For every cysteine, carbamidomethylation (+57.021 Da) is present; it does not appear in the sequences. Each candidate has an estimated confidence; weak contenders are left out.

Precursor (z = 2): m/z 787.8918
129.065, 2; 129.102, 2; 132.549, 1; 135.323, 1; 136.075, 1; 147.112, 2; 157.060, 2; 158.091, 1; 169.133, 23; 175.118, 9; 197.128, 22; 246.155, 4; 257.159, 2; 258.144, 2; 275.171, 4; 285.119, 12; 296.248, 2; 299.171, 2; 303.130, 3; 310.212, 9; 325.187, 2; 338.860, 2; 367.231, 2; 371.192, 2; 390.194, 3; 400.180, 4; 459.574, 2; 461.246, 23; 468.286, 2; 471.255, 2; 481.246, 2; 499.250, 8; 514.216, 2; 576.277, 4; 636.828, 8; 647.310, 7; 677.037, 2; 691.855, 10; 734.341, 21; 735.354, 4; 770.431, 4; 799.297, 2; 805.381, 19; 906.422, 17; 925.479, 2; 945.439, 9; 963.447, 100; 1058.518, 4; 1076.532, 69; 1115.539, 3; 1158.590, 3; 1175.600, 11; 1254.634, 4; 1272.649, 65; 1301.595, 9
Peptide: SSQPVLGTASADNTAR (prob. 99%)
PTMs: none; Elemental formula: C63H107N21O26; Precursor error: -0.4 ppm; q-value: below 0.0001; Organism: Mytilus edulis; Residues whose order the peaks leave open: S1-Q3, N13-T14
Labelled peaks:
b(2)-H2O	157.060
y(1)-NH3	158.091
int PV-CO	169.133
y(1)	175.118
int PV	197.128
y(2)	246.155
b(3)-H2O	285.119
b(3)	303.130
int PVL	310.212
int QPV	325.187
int PVLG	367.231
b(4)	400.180
y(4)	461.246
a(5)	471.255
b(5)	499.250
y(5)	576.277
y(13)^2	636.828
y(6)	647.310
y(14)-H2O^2	691.855
y(7)	734.341
y(8)	805.381
y(9)	906.422
y(10)-H2O	945.439
y(10)	963.447
y(11)-H2O	1058.518
y(11)	1076.532
y(12)	1175.600
y(13)-H2O	1254.634
y(13)	1272.649

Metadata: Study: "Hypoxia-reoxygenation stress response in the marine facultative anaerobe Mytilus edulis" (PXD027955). Sample: Mytilus edulis. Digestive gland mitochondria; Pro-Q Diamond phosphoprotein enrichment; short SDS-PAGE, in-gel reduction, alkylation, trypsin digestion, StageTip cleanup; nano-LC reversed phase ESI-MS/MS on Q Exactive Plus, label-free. Sample conditions: material: digestive gland mitochondria; extract: phosphoprotein enrichment; treatment: normoxic control. The peptides come from proteins digested with trypsin.